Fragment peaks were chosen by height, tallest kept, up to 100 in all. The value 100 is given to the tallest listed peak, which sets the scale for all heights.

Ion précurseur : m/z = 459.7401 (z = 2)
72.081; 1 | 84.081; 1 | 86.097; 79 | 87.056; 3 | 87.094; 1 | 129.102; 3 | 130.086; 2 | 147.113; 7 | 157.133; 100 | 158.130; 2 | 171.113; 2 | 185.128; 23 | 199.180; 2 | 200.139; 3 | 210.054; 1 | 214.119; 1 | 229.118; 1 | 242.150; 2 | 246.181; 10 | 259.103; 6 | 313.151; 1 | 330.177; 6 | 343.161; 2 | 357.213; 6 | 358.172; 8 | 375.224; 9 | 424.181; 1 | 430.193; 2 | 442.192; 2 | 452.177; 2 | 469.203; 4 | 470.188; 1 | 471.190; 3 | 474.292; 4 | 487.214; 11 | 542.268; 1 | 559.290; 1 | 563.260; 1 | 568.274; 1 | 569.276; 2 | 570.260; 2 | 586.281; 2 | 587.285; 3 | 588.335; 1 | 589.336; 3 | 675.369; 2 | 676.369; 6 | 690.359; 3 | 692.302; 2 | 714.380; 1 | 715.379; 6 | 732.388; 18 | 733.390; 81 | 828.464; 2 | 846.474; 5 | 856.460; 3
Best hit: unknown
Neutral mass: 917.466 Da

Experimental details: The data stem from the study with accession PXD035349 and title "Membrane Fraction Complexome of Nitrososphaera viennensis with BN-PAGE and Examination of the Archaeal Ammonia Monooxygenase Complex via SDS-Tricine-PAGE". The sample was prepared from Nitrososphaera viennensis EN76. The sample: strain: EN76; material: membrane fraction; medium: freshwater medium with ammonium chloride and pyruvate; setting: continuous bioreactor culture; extract: n-dodecyl-beta-D-maltoside solubilised membrane proteins, gel bands. Peptides were produced with trypsin as the protease. Data were collected on Q Exactive HF. Processing: isotope clusters collapsed and converted to charge 1; other peaks left as measured.